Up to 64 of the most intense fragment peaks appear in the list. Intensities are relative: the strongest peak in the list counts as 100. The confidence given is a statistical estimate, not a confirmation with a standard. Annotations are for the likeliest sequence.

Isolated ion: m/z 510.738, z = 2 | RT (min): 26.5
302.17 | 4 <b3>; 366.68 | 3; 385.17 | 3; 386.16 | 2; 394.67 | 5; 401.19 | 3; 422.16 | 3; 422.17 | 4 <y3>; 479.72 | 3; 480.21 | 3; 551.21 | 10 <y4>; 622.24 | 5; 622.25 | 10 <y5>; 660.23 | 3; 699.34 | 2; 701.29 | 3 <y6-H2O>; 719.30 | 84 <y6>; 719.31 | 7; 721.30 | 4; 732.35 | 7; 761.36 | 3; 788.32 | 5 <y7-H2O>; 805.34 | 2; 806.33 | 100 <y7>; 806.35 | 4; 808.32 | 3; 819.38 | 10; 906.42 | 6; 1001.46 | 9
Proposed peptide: TLSPAEC[+57.0215]DK
Assignment confidence: 0.99
Chemical formula: C41H69N11O17S | Share of listed intensity explained: 71% | Bonds covered: 5 of 8 | Observed mass: 1019.461 Da | Order not shown by the fragments: T1-L2, C7-K9

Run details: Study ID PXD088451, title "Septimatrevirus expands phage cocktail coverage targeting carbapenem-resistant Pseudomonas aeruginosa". Digestion: trypsin. Analysis was carried out on timsTOF HT.